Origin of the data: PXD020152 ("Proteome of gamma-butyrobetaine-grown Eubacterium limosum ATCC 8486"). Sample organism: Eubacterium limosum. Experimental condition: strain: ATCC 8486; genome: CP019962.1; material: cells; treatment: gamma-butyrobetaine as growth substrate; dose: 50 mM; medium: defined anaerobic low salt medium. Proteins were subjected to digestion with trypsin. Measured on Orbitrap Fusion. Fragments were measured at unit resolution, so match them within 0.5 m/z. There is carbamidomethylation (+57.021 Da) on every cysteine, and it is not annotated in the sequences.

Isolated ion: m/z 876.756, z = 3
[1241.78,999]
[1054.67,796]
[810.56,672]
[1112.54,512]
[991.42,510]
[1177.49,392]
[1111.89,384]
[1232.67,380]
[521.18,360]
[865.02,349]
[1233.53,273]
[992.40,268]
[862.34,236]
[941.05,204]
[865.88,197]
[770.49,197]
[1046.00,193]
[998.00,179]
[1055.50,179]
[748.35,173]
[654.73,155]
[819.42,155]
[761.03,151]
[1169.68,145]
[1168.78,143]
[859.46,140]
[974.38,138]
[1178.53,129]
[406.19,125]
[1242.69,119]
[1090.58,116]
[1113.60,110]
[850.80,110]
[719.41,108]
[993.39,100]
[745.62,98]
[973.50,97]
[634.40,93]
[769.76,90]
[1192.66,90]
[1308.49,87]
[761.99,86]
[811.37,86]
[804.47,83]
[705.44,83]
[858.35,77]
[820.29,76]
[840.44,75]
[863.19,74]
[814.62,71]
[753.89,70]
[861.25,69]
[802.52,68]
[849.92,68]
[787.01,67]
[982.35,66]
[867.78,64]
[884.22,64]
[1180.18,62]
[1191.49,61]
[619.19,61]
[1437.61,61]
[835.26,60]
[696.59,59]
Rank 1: AFKEEQYDLLAETVENNLDMQK
Est. probability: 0.99
Next best: nothing close
Calculated mass: 2627.2425 Da | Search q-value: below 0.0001 | Residues whose order the peaks leave open: A1-L10
Peaks accounted for: 406.19 y3, 521.18 y4, 619.19 b10++, 634.40 y5, 654.73 b11++, 696.59 y12++, 719.41 b12++, 748.35 y6, 761.03 b13-H2O++, 769.76 b13++, 810.56 b14-H2O++, 819.42 b14++, 862.34 y7, 863.19 y7 M+1, 884.22 b15++, 941.05 b16++, 973.50 y8-H2O, 974.38 y8-NH3, 991.42 y8, 992.40 y8 M+1, 998.00 b17++, 1054.67 b18++, 1090.58 y9, 1111.89 b19++, 1168.78 b20-H2O++, 1177.49 b20++, 1191.49 y10, 1232.67 b21-H2O++, 1241.78 b21++, 1308.49 b11, 1437.61 b12